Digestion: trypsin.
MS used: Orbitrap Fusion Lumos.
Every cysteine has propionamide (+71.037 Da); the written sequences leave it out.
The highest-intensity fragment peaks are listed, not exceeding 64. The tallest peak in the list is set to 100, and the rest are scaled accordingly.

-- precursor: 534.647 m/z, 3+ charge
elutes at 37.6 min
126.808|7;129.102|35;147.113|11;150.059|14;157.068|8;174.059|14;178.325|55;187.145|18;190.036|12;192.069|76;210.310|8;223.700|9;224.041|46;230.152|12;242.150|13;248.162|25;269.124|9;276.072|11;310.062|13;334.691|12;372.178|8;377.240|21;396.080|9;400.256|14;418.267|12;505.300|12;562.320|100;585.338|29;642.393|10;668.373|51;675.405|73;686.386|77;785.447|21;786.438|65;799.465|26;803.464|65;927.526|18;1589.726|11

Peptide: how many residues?
16 residues long.

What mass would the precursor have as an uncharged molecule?
That works out to 1600.919 Da: (m/z − 1.00728) × 3.

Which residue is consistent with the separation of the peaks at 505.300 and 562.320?
Observed 57.020, residue mass 57.021, matched to glycine (G).

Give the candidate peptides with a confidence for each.
KTAVGQTIQIGSGITK - near certain

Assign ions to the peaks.
147.113: y1+ | 248.162: y2+ | 418.267: y4+ | 505.300: y5+ | 562.320: y6+ | 675.405: y7+ | 803.464: y8+ | 230.152: b2+ | 400.256: b4+ | 585.338: b6+ | 686.386: b7+ | 799.465: b8+ | 927.526: b9+ | 129.102: y1-H2O+ | 785.447: y8-H2O+ | 786.438: y8-NH3+ | 668.373: b7-H2O+ | 334.691: b7-H2O++ | 242.150: IQ internal

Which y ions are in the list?
y1, y2, y4, y5, y6, y7 and y8.

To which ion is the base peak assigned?
The ion y6+ gives the peak at m/z 562.320; it corresponds to the last 6 residues (GSGITK), charge 1+.